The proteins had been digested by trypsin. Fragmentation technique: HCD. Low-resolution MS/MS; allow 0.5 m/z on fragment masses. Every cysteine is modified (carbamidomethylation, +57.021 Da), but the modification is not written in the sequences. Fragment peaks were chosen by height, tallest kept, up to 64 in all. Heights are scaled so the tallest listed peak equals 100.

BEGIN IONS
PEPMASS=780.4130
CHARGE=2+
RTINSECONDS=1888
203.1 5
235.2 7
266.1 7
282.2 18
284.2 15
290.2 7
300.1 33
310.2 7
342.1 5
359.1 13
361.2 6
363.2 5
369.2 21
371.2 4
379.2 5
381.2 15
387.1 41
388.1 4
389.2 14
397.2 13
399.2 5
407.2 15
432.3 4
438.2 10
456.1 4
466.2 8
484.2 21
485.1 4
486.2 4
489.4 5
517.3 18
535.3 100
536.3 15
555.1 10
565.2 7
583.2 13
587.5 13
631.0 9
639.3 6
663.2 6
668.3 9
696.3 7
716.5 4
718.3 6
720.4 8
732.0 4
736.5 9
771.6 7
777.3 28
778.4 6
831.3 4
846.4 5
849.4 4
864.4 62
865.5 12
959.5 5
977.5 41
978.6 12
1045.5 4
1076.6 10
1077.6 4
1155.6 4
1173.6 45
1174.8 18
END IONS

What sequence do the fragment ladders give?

A precursor at m/z 780.4130 with charge 2+ means a neutral mass of 1558.811 Da.

Start at 19.018 (water plus a proton) and follow the y series from the C-terminus:
y2 284.2: +265.2 = a gap that fits H + K/Q (order open)
y3 381.2: +97.0 = P
y4 438.2: +57.0 = G
y5 535.3: +97.1 = P
y6 663.2: +127.9 = K/Q
y7 720.4: +57.2 = G
y8 777.3: +56.9 = G
y9 864.4: +87.1 = S
y10 977.5: +113.1 = L/I
y11 1076.6: +99.1 = V
y12 1173.6: +97.0 = P
How far from the last y ion to MH+? 386.2 = an unassigned stretch

b ladder, read from the N-terminal end, beginning with a proton (1.007):
b? 300.1: +299.1 = a gap that fits L/I + W (order open)
b? 387.1: +87.0 = S
b? 484.2: +97.1 = P
b? 583.2: +99.0 = V
b? 696.3: +113.1 = L/I

Combined: <299.1>SPVLSGG(K/Q)PGP<265.2>. These steps give only the mass of each gap. L stands for leucine or isoleucine, which have the same mass.

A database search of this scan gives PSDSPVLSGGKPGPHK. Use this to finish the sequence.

299.1 = PSD (calculated 299.112)
265.2 = HK (calculated 265.154)
Peptide mass: 1558.810 Da (calculated).

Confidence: 99%
What each peak is:
535.3  y5
864.4  y9
1173.6  y12
387.1  b4
977.5  y10
300.1  b3
777.3  y8
369.2  b4-H2O
484.2  b5
1174.8  y12 M+1
517.3  y5-H2O
282.2  b3-H2O
284.2  y2
381.2  y3
536.3  y5 M+1
389.2  y8(2+)
583.2  b6
587.5  y12(2+)
359.1  a4
865.5  y9 M+1
978.6  y10 M+1
1076.6  y11
438.2  y4
668.3  a7
631.0  y13(2+)
720.4  y7
466.2  b5-H2O
266.1  y2-H2O
565.2  b6-H2O
696.3  b7
778.4  y8 M+1
663.2  y6
846.4  y9-H2O
489.4  y10(2+)
363.2  y3-H2O
959.5  y10-H2O
1077.6  y11 M+1
456.1  a5
388.1  b4 M+1
732.0  y15(2+)
1155.6  y12-H2O
485.1  b5 M+1